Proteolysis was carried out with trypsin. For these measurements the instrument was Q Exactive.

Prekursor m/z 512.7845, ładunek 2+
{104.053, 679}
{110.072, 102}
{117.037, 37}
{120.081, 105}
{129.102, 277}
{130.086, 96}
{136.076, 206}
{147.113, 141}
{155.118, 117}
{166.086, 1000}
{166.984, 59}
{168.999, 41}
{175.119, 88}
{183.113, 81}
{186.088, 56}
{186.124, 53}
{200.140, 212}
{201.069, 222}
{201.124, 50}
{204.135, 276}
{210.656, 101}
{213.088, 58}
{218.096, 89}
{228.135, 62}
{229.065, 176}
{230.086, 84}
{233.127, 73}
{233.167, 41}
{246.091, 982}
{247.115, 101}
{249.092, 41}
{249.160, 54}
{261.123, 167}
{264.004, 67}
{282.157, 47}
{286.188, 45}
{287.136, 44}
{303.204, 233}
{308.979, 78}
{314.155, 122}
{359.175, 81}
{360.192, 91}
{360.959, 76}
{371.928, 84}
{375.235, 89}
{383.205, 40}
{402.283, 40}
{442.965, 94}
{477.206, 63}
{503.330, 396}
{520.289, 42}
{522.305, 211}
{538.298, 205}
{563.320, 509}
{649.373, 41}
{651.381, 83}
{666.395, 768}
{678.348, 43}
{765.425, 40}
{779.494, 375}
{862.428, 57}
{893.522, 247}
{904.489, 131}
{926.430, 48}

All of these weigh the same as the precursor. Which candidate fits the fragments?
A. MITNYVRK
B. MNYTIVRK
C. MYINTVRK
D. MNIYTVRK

It is D, MNIYTVRK.

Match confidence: 0.99
Labelled peaks: 147.113 [y1]; 402.283 [y3]; 503.330 [y4]; 666.395 [y5]; 893.522 [y7]; 246.091 [b2]; 359.175 [b3]; 129.102 [y1-H2O]; 130.086 [y1-NH3]; 286.188 [y2-NH3]; 649.373 [y5-NH3]; 229.065 [b2-NH3]; 218.096 [a2]; 520.289 [YTVR internal]; 104.053 [imm M]; 136.076 [imm Y]